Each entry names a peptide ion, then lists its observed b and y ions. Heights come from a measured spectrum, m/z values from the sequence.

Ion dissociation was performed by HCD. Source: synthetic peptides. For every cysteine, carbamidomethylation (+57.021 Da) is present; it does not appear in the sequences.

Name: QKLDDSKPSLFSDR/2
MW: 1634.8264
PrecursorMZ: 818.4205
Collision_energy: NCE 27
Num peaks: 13
175.119 21 y1
370.245 14 b3
524.246 7 y4
600.299 14 b5
690.344 21 y12++
754.391 14 y13++
815.426 21 b7
821.415 100 y7
949.510 7 y8
1036.542 50 y9
1151.569 21 y10
1266.596 21 y11
1379.680 29 y12

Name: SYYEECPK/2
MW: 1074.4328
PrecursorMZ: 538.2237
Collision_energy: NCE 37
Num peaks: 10
147.113 12 y1
244.166 100 y2
251.103 23 b2
404.196 45 y3
414.166 2 b3
533.239 39 y4
662.281 51 y5
672.251 1 b5
825.345 89 y6
988.408 1 y7

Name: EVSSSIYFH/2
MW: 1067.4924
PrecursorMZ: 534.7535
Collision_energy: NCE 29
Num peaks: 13
156.077 69 y1
229.118 23 b2
303.145 54 y2
316.150 2 b3
377.182 3 y6++
403.182 4 b4
420.698 1 y7++
466.208 66 y3
579.293 32 y4
666.325 56 y5
753.357 32 y6
840.389 100 y7
939.457 2 y8

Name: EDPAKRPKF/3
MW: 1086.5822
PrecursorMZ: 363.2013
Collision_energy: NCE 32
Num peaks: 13
166.086 33 y1
245.077 8 b2
294.181 6 y2
338.219 10 y5++
373.737 52 y6++
391.234 13 y3
397.711 2 b7++
422.264 71 y7++
461.759 13 b8++
479.777 3 y8++
547.335 23 y4
675.430 58 y5
746.467 100 y6

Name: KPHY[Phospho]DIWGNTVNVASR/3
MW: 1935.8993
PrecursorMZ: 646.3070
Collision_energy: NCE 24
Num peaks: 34
175.119 3 y1
226.155 16 b2
262.151 7 y2
323.188 2 y6++
333.188 22 y3
361.139 2 b5++
363.214 2 b3
373.711 4 y7++
417.681 6 b6++
430.733 4 y8++
432.257 13 y4
459.244 2 y9++
510.721 40 b7++
539.231 27 b8++
546.299 100 y5
552.283 9 y10++
596.253 28 b9++
645.368 56 y6
646.777 69 b10++
696.311 16 b11++
721.271 4 b5
746.416 25 y7
753.332 8 b12++
802.867 8 b13++
834.355 33 b6
838.385 2 b14++
856.383 12 y14++
860.458 16 y8
904.909 1 y15++
917.480 36 y9
1020.434 16 b7
1077.455 11 b8
1103.559 2 y10
1191.498 4 b9

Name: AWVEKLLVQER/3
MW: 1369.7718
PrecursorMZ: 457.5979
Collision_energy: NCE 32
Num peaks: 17
175.119 35 y1
258.124 50 b2
266.148 2 y4++
304.162 10 y2
432.220 50 y3
443.279 39 y7++
486.235 2 b4
507.801 13 y8++
531.289 74 y4
557.335 27 y9++
644.373 100 y5
650.375 6 y10++
727.414 6 b6
757.457 89 y6
840.498 2 b7
885.552 30 y7
1014.594 12 y8

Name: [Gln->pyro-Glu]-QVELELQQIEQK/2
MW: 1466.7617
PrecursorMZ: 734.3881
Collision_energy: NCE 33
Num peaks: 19
147.113 24 y1
211.108 37 b2
275.171 30 y2
340.150 100 b3
387.211 7 y6++
404.214 45 y3
443.753 4 y7++
453.234 76 b4
517.298 40 y4
582.277 55 b5
629.338 4 y10++
645.357 41 y5
695.361 12 b6
773.415 54 y6
886.499 93 y7
951.478 7 b8
1015.542 61 y8
1064.562 5 b9
1128.626 9 y9

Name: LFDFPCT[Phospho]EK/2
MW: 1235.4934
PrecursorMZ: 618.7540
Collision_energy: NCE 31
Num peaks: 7
147.113 27 y1
261.160 35 b2
376.187 69 b3
714.253 100 y5
861.321 41 y6
976.348 60 y7
1123.417 13 y8

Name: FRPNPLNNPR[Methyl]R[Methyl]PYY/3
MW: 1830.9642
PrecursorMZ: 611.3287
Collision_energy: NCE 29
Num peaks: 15
182.081 4 y1
304.177 21 b2
306.666 12 b5++
363.208 2 b6++
440.245 4 y6++
442.197 2 y3
477.251 2 b8++
515.273 18 b4
612.325 46 b5
659.357 12 y10++
716.378 2 y11++
725.409 4 b6
764.905 100 y12++
839.452 2 b7
953.495 4 b8

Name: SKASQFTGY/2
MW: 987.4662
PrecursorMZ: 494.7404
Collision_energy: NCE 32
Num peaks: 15
182.081 100 y1
216.134 19 b2
239.103 74 y2
251.635 2 b5++
287.171 7 b3
340.150 15 y3
374.203 7 b4
375.693 3 b7++
404.203 2 b8++
487.219 4 y4
502.262 16 b5
649.330 15 b6
750.378 14 b7
807.400 14 b8
901.441 1 y8

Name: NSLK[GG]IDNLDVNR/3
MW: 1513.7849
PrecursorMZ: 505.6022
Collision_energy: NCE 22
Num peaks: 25
175.119 2 y1
202.082 19 b2
252.132 2 y4++
289.162 10 y2
308.674 7 y5++
315.166 12 b3
365.696 2 y6++
388.230 27 y3
393.211 2 b6++
423.209 4 y7++
450.233 4 b7++
479.751 7 y8++
503.257 100 y4
506.775 8 b8++
557.304 6 b4
564.288 6 b9++
600.820 47 y9++
616.341 18 y5
657.362 49 y10++
700.878 17 y11++
730.384 12 y6
785.415 6 b6
845.411 9 y7
899.458 9 b7
958.495 6 y8

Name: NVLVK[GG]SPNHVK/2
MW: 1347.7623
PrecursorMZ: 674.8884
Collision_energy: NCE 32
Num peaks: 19
147.113 8 y1
214.119 79 b2
246.181 5 y2
327.203 71 b3
383.240 8 y3
426.271 12 b4
462.257 19 y7++
497.283 3 y4
511.791 19 y8++
568.333 52 y9++
594.336 35 y5
617.867 12 y10++
668.409 6 b5
681.368 70 y6
755.441 3 b6
923.506 100 y7
1022.574 82 y8
1135.658 80 y9
1202.664 4 b10